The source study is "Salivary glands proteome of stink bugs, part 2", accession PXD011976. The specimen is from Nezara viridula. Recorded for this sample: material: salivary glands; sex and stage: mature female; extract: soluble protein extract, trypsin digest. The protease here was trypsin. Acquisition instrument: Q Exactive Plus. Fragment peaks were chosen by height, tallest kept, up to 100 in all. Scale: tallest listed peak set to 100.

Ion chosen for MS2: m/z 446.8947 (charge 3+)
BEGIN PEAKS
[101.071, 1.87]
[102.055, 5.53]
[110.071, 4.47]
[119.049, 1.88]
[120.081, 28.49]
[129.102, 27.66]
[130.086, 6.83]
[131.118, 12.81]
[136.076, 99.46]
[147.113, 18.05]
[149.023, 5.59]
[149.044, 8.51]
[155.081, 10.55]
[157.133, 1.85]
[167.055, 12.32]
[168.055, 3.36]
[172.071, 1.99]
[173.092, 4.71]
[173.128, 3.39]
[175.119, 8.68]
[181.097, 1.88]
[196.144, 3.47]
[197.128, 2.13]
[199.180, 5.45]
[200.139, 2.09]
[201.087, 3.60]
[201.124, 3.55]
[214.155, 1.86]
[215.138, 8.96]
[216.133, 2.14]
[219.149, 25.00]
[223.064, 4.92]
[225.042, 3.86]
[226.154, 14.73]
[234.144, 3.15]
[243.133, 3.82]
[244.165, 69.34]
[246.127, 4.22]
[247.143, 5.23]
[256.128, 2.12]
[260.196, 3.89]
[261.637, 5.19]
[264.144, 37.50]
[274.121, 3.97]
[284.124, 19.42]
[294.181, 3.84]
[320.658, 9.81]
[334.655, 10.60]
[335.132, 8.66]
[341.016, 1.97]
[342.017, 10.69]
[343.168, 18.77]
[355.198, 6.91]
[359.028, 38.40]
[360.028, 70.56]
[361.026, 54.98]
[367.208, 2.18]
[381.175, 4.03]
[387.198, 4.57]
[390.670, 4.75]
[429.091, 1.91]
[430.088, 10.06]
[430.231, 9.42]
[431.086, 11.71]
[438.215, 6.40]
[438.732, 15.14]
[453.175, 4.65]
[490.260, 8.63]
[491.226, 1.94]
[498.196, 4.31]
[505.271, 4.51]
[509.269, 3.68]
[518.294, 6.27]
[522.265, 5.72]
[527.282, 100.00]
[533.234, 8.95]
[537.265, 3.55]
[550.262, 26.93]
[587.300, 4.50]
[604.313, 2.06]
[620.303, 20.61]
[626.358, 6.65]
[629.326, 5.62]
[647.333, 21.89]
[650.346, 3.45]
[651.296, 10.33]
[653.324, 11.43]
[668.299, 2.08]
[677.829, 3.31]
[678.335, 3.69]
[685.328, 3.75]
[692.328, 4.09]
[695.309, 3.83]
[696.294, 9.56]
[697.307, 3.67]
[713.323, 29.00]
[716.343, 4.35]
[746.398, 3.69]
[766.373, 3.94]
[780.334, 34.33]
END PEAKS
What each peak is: y(1) +K = 147.113; y(2) +P = 244.165; y(4) +GE = 430.231; y(5) +P = 527.282; y(5)++ = 264.144; b(2) +SK = 216.133; b(4) +GN = 387.198; b(5) +Y = 550.262; b(6) +Y = 713.323; y(1)-H2O = 129.102; y(1)-NH3 = 130.086; y(2)-H2O = 226.154; y(3)-H2O = 355.198; y(5)-H2O = 509.269; b(3)-NH3 = 256.128; b(5)-NH3 = 533.234; b(6)-H2O = 695.309; b(6)-NH3 = 696.294; a(5) = 522.265; a(6) = 685.328; internal PGE = 284.124; internal GNY = 335.132; internal PGEP = 381.175; internal GNYY = 498.196; immonium E = 102.055; immonium Y = 136.076
Leading candidate: SKGNYYVPGEPK 0.99
Modified residues: none
Precursor mass error: +0.5 ppm
Bond coverage: 8 of 11
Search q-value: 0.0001
Protein match: Large ribosomal subunit protein uL30 (NEZAVI_LOCUS8532, A0A9P0HBI2)
Residues the ladder does not order: S1-K2, G3-N4, G9-E10